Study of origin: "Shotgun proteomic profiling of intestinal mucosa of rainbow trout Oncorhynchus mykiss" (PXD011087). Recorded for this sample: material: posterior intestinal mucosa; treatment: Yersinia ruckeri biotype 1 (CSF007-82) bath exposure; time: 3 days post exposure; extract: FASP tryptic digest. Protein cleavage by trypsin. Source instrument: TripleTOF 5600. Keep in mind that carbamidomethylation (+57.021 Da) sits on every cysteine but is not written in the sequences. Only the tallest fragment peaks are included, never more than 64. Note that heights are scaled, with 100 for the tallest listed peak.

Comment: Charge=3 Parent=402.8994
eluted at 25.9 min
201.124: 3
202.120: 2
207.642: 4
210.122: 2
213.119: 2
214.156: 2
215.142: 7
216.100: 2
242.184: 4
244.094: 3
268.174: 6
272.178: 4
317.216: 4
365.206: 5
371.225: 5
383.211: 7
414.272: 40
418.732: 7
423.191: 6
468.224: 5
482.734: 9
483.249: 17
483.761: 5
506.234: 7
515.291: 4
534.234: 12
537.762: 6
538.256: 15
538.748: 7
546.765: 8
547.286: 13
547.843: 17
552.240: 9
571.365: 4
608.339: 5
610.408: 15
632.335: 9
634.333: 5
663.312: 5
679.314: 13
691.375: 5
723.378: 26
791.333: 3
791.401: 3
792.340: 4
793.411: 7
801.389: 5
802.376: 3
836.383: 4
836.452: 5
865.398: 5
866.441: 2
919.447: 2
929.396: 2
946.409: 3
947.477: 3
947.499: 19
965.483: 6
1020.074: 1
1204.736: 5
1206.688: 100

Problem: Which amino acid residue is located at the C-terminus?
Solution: Residue: lysine (K).

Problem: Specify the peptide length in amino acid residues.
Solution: Length: 11 residues.

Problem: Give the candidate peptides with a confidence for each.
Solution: LKELDGHPGIK, very strong, 99%

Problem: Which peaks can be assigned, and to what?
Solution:
| m/z | ion |
|---|---|
| 317.216 | y(3) |
| 414.272 | y(4) |
| 207.642 | y(4)^2 |
| 608.339 | y(6) |
| 723.378 | y(7) |
| 836.452 | y(8) |
| 418.732 | y(8)^2 |
| 965.483 | y(9) |
| 483.249 | y(9)^2 |
| 242.184 | b(2) |
| 371.225 | b(3) |
| 793.411 | b(7) |
| 947.499 | b(9) |